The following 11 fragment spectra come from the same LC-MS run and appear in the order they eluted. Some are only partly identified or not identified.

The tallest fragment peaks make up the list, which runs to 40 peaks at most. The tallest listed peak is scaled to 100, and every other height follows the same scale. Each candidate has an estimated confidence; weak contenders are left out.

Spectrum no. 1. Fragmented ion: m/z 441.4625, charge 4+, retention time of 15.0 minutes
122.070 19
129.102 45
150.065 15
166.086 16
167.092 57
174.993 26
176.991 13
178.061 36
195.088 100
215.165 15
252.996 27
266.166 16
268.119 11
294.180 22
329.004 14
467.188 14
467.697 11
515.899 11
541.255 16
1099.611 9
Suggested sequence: GHGHEQQHGLGHGHKF [high, 90%]
Error: +0.7 ppm
Bonds covered: 4 of 15
Species: Homo sapiens
Order taken from the database: G1-H2, G3-L10, G11-H14
Identified fragments: 166.086 is y1, 294.180 is y2, 195.088 is b2, 541.255 is b10++, 167.092 is a2, 266.166 is int(HK)

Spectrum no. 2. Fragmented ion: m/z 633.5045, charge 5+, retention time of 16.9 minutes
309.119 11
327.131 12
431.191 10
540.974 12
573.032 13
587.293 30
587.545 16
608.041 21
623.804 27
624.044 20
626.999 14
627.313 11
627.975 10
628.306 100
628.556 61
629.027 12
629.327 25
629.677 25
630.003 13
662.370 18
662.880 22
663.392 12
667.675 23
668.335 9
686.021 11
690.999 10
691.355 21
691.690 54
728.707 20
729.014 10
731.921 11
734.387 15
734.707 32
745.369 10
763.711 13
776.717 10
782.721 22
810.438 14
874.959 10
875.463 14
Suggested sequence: no reliable match

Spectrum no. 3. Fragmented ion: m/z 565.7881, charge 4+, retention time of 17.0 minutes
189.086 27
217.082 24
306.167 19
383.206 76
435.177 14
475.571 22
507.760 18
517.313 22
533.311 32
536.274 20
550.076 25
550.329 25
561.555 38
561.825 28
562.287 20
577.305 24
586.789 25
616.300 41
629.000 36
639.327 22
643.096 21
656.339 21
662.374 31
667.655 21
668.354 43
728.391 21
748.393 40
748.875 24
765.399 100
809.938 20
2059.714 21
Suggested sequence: TDKGESLGIKHEEAPGHRPTT [high, 90%]
Error: -0.5 ppm
Bonds covered: 8 of 20
Species: Homo sapiens
Order taken from the database: T1-D2, G4-E5, S6-K10, H11-E13, H17-T21
Identified fragments: 306.167 is y5++, 668.354 is y6, 765.399 is y7, 383.206 is y7++, 616.300 is y11++, 577.305 is y16+++, 639.327 is y18+++, 217.082 is b2, 475.571 is b13+++, 748.393 is b14++, 728.391 is y13-NH3++, 189.086 is a2

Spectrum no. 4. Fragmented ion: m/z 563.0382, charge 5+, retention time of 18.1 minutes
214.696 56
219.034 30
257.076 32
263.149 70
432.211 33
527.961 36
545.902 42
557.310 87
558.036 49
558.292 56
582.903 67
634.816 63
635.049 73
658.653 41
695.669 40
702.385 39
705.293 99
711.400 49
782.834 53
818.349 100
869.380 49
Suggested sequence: NEKMSDPNMEANSHYGHNDDVRNH [low, 60%]
Identified fragments: 263.149 is y4++, 869.380 is y7, 782.834 is y13++, 818.349 is y14++, 545.902 is y14+++, 705.293 is b6

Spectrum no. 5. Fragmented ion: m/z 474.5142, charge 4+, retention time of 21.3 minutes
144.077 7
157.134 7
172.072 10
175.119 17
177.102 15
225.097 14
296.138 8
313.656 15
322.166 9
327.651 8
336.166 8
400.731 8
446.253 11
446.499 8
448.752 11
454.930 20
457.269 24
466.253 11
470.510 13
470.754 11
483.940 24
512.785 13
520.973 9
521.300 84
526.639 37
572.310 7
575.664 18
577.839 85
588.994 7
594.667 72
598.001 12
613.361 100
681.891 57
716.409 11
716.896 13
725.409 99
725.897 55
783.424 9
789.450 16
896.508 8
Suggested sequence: unidentified

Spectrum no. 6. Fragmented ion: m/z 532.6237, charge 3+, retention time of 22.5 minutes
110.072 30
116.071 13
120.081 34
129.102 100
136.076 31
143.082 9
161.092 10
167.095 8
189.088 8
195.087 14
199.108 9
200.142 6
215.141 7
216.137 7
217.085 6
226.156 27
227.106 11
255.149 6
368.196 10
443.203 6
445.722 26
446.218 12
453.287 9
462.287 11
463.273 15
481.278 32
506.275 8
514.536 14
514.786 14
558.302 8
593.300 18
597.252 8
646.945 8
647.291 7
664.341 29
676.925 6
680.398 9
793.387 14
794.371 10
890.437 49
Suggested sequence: [-17.0265]-QGAKIPKPEASFSPR [very high, 99%]
Error: +1.6 ppm
Bonds covered: 7 of 14
Species: Homo sapiens
Order taken from the database: Q1-K4, P6-K7, F12-R15
Identified fragments: 506.275 is y4, 593.300 is y5, 664.341 is y6, 793.387 is y7, 890.437 is y8, 445.722 is y8++, 558.302 is y10++, 368.196 is b4, 481.278 is b5, 255.149 is y2-NH3, 463.273 is b5-H2O, 453.287 is a5, 120.081 is imm F, 446.218 is y8++ isotope

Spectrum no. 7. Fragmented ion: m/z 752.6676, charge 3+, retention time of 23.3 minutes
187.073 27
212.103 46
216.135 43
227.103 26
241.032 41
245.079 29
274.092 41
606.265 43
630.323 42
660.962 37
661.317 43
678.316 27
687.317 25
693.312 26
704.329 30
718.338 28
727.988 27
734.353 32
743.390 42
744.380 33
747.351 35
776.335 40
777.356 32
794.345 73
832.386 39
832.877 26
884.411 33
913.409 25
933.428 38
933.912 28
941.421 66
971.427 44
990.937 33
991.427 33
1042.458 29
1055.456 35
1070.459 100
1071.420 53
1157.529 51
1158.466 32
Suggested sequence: YNRGDSTFESKSYKMADEAG [very high, 99%]
Error: +0.4 ppm
Bonds covered: 12 of 19
Species: Homo sapiens
Order taken from the database: Y1-D5, Y13-K14, M15-A16, A19-G20
Identified fragments: 884.411 is y8, 971.427 is y9, 606.265 is b5, 693.312 is b6, 794.345 is b7, 941.421 is b8, 1070.459 is b9, 1157.529 is b10, 832.386 is b14++, 933.428 is b16++, 990.937 is b17++, 1055.456 is b18++, 776.335 is b7-H2O, 678.316 is b12-NH3++, 913.409 is a8, 1042.458 is a9, 187.073 is int(AD), 216.135 is int(SK), 245.079 is int(DE), 832.877 is b14++ isotope, 991.427 is b17++ isotope

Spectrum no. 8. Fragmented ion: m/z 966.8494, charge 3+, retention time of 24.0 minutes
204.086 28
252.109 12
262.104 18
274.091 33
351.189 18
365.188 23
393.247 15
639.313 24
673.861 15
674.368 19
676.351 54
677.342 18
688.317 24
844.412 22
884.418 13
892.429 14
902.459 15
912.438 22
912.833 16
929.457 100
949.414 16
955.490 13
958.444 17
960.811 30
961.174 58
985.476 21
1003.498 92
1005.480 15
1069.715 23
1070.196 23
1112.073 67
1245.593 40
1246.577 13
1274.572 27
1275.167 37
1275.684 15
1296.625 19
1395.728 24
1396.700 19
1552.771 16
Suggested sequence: unknown

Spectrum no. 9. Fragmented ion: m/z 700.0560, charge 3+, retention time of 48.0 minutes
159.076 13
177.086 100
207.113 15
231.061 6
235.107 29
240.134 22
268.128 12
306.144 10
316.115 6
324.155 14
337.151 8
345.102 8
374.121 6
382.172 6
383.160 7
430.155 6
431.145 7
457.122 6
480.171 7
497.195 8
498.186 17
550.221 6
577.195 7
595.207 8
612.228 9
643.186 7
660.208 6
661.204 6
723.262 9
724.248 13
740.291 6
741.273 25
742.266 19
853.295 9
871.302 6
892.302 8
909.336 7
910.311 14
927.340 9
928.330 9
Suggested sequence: GSGNGAAGSLLPAFPVLLVSLSA [low, 40%]; alternatively QKLGLQDGSTSLLPEQLLSA [very low, 10%]
Different peptides fit this precursor.
Identified fragments for the first candidate: 177.086 is y2, 316.115 is b4, 159.076 is y2-H2O, 497.195 is b7-H2O, 498.186 is b7-NH3

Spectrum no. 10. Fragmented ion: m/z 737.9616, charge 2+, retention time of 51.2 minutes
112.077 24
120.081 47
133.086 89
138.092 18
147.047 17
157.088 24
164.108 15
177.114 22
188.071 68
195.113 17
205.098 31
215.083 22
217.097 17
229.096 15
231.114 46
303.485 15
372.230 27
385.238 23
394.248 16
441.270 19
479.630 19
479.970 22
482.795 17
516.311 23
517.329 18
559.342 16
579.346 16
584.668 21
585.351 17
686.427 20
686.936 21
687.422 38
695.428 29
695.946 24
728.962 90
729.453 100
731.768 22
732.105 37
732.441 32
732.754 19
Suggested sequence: unassigned

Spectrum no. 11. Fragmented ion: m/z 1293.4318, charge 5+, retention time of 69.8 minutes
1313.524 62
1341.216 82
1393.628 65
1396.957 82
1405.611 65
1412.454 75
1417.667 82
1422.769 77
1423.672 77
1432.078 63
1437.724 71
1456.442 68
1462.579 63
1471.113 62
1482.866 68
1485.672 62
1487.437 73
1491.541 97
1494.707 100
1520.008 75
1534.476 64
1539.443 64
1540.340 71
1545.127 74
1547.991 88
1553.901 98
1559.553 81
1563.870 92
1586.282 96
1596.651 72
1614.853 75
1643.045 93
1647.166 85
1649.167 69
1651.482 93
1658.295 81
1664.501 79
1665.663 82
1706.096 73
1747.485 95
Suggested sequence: unidentified

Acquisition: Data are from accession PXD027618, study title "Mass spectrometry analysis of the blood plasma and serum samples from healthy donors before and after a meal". Sample source (organism): Homo sapiens. Healthy donors gave serum before a meal and 3, 5, 7 and 9 h after a meal to follow how microbiota-derived (non-human) peptides in the bloodstream change over time after food intake. Serum peptidomes were searched against a combined human and human-microbiota protein database. Sample conditions: material: blood serum; clinical group: healthy; extract: endogenous peptides (below 10 kDa ultrafiltrate, C18 desalted). The spectra come from peptides that were not subjected to protease digestion. Measured on Q Exactive HF.